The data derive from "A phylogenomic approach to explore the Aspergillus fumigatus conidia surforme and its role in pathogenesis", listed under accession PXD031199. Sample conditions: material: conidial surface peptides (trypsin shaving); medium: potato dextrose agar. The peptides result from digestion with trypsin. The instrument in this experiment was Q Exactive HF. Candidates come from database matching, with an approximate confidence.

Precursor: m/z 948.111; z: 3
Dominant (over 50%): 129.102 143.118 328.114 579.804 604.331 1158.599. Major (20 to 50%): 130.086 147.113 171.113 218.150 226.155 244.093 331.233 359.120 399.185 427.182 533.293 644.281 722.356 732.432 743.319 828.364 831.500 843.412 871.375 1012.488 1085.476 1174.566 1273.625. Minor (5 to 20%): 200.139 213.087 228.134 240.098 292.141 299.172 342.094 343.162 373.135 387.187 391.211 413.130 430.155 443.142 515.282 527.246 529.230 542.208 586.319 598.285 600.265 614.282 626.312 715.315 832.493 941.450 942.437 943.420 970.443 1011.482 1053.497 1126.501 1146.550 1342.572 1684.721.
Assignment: AVQDDAPKADDSEQVDPDDVKASDLAK
Est. probability: 99%
Bond coverage: 16 of 26 | From protein: Hsp90 chaperone protein kinase-targeting subunit (CNMCM8927_002196, A0AAN5YGD4) | Measured neutral mass: 2841.311 Da | Residues the ladder does not order: A1-V2, P7-D10, S12-E13, Q14-V15, P17-D19, S23-D24
Peak identities: 129.102 (y1-H2O); 130.086 (y1-NH3); 143.118 (a2); 147.113 (y1); 171.113 (b2); 200.139 (y2-H2O); 213.087 (DP internal); 218.150 (y2); 226.155 (PK internal); 228.134 (VQ internal); 244.093 (QD internal); 299.172 (b3); 328.114 (DPD internal); 331.233 (y3); 343.162 (VQD internal); 359.120 (QDD internal); 387.187 (ASDL internal); 427.182 (VDPD internal); 430.155 (QDDA internal); 443.142 (DPDD internal); 515.282 (y5-H2O); 527.246 (PKADD internal); 529.230 (b5); 533.293 (y5); 579.804 (y11²⁺); 586.319 (y6-H2O); 600.265 (b6); 604.331 (y6); 614.282 (PKADDS internal); 626.312 (PDDVKA internal); 732.432 (y7); 831.500 (y8); 942.437 (precursor-NH3³⁺); 1011.482 (b10); 1126.501 (b11); 1158.599 (y11); 1273.625 (y12); 1342.572 (b13); 1684.721 (b16)